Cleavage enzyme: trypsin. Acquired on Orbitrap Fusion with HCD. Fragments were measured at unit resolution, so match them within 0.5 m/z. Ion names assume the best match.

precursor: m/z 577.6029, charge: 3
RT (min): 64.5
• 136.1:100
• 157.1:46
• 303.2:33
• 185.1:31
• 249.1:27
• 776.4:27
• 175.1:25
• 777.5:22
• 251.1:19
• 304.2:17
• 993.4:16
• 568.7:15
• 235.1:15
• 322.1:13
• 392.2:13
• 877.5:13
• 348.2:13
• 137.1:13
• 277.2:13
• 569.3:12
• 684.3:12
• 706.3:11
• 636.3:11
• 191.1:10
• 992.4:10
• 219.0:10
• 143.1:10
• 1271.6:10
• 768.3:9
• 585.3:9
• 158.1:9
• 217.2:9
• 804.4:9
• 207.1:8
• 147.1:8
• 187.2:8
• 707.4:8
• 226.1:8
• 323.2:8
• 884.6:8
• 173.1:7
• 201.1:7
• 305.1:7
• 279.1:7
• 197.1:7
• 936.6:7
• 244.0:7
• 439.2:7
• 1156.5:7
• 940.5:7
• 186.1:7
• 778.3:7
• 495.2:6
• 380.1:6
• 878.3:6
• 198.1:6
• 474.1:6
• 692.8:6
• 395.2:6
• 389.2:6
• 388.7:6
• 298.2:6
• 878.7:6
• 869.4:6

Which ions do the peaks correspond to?
175.1,y1
303.2,y2
776.4,y6
388.7,y6^2
877.5,y7
439.2,y7^2
992.4,y8
692.8,y11^2
185.1,b2
348.2,b3
569.3,y9-H2O^2
157.1,a2 or y1-H2O
136.1,Y immonium

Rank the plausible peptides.
LAYLDYDTPC[Carbamidomethyl]TDKR
Match probability: 99%